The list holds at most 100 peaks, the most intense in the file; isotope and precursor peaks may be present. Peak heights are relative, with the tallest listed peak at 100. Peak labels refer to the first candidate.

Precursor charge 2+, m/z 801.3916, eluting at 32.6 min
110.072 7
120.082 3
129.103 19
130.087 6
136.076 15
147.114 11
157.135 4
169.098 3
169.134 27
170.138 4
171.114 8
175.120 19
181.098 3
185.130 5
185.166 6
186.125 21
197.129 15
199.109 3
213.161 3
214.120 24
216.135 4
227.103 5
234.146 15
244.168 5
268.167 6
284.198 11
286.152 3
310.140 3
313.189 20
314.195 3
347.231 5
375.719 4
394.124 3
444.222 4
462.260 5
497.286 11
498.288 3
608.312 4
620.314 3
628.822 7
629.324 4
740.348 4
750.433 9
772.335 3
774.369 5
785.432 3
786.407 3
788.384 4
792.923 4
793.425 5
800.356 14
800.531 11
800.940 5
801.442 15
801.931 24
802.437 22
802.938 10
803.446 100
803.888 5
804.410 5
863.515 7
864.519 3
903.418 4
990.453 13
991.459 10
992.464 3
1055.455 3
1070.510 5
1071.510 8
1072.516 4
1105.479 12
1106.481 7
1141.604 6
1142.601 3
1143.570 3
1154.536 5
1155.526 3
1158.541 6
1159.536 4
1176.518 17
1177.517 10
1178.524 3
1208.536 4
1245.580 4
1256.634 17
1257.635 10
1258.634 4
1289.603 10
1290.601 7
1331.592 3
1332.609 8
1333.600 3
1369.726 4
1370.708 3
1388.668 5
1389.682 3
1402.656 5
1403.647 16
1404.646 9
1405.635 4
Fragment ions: 175.120 -> y1 +R, 903.418 -> y8, 990.453 -> y9 +S, 1105.479 -> y10 +N(+0.98), 1176.518 -> y11 +A, 1289.603 -> y12 +I, 1388.668 -> y13 +V, 214.120 -> b2 +NV, 313.189 -> b3 +V, 186.125 -> a2, 284.198 -> int VIA, 314.195 -> b3 M+1, 991.459 -> y9 M+1, 992.464 -> y9 M+2, 1106.481 -> y10 M+1, 1177.517 -> y11 M+1, 1178.524 -> y11 M+2, 1290.601 -> y12 M+1, 1389.682 -> y13 M+1
Candidate sequences:
#1 NVVIAN(+0.98)SEGVQEADR | confident
Chemical formula: C65H108N20O27; Calculated mass: 1600.7693 Da; Stretches of unproven order: N1-V2, E8-D14

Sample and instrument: The proteins were cleaved with trypsin. The fragments were produced by HCD.